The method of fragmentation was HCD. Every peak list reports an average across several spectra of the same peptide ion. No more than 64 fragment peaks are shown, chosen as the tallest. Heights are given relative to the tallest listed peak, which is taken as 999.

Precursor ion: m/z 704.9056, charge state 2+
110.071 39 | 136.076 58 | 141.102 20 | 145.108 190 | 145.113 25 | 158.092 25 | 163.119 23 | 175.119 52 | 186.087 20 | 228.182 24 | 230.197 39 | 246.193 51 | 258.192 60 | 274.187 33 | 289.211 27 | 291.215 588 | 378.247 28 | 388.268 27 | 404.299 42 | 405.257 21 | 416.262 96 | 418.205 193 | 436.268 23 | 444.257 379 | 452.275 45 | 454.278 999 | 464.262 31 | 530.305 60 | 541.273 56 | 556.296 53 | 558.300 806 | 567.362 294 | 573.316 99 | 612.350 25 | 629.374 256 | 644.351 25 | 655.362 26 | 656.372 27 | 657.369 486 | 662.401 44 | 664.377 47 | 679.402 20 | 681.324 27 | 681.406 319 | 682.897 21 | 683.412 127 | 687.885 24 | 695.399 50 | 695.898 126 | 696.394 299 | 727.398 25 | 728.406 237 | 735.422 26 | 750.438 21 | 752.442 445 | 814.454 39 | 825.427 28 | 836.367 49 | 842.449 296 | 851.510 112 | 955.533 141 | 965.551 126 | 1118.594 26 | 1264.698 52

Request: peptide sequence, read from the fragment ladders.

The precursor at m/z 704.9056, charge 2+, has a neutral mass of 1407.797 Da.

y ladder as read from the C-terminus, with water plus a proton (19.018) as the base:
y1 291.215: +272.197 = K(+144.10)
y2 454.278: +163.063 = Y
y3 567.362: +113.084 = L/I
y4 681.406: +114.044 = N
y5 752.442: +71.036 = A
y6 851.510: +99.068 = V
y7 965.551: +114.041 = N
Intact peptide (MH+) less the final y ion: 443.25 = tentatively L/I + W, after taking off the terminal +144.10, order unknown

Reading the b ions from the N-terminus, with a proton (1.007) as the start:
b1 258.192: +257.185 = L/I with the terminal +144.10
b ion 444.257: +186.065 = tentatively W, or A + D, or E + G, order unknown
b ion 558.300: +114.043 = N
b ion 657.369: +99.069 = V
b ion 728.406: +71.037 = A
b ion 842.449: +114.043 = N
b ion 955.533: +113.084 = L/I
b ion 1118.594: +163.061 = Y
Step from the last b ion to MH+ less water: 272.20 = K(+144.10)

Result: (+144.10)-L(186.065 Da)NVANLYK(+144.10), incomplete where a mass is shown. L stands for leucine or isoleucine, which have the same mass.

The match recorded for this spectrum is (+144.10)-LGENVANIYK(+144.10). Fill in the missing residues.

186.065 = GE (calculated 186.064)
Calculated mass 1407.797 Da; observed 1407.797 Da.

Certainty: 0.99
Labelled peaks: [(136.08, "imm(Y)"), (145.11, "tag ion"), (158.09, "AN-CO internal"), (186.09, "AN internal"), (230.20, "a1"), (258.19, "b1"), (274.19, "y1-NH3"), (291.22, "y1"), (416.26, "a3"), (436.27, "y2-H2O"), (444.26, "b3"), (454.28, "y2"), (530.31, "a4"), (541.27, "b4-NH3"), (558.30, "b4"), (567.36, "y3"), (629.37, "a5"), (657.37, "b5"), (664.38, "y4-NH3"), (681.41, "y4"), (695.90, "p-H2O++"), (696.39, "p-NH3++"), (728.41, "b6"), (735.42, "y5-NH3"), (752.44, "y5"), (814.45, "a7"), (825.43, "b7-NH3"), (842.45, "b7"), (851.51, "y6"), (955.53, "b8"), (965.55, "y7"), (1118.59, "b9")]